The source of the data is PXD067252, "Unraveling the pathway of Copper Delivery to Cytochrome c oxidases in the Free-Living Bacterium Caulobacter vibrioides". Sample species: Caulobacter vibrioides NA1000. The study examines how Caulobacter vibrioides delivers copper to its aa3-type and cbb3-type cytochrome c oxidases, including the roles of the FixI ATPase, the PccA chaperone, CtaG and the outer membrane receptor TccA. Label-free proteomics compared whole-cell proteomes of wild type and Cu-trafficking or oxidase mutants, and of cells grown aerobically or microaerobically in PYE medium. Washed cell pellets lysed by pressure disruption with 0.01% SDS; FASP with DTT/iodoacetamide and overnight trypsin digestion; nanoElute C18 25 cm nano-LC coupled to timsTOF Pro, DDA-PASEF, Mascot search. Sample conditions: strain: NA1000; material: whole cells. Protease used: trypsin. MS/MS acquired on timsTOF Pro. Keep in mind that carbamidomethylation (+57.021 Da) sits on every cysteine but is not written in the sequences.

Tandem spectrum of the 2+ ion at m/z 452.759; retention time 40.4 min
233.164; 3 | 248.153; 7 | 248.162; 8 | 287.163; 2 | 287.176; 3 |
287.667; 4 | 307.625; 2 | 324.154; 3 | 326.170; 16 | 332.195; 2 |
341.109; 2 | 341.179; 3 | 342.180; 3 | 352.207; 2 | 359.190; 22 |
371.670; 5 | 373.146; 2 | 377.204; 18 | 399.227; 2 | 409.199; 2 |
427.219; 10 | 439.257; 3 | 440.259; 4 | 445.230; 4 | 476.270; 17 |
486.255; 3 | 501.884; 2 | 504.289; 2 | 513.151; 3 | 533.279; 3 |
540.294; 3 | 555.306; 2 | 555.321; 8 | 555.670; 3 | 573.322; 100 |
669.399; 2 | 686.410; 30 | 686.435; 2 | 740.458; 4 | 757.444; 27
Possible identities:
1. FALPVETK - confident
Modifications: none | Calculated mass: 903.5066 Da | Source protein: 2-oxoglutarate-dependent ethylene/succinate-forming enzyme (CCNA_00200, A0A0H3C4P2) | Location: 58-65 | Neutral mass: 903.503 Da | Order not shown by the fragments: T7-K8
Assigned peaks: 573.32 y5, 686.41 y6, 757.44 y7, 359.19 y3-H2O, 377.20 y3, 476.27 y4, 326.17 int PVE, 427.22 int PVET, 248.16 y2, 555.32 y5-H2O, 439.26 int LPVE, 332.20 b3, 287.16 y5²⁺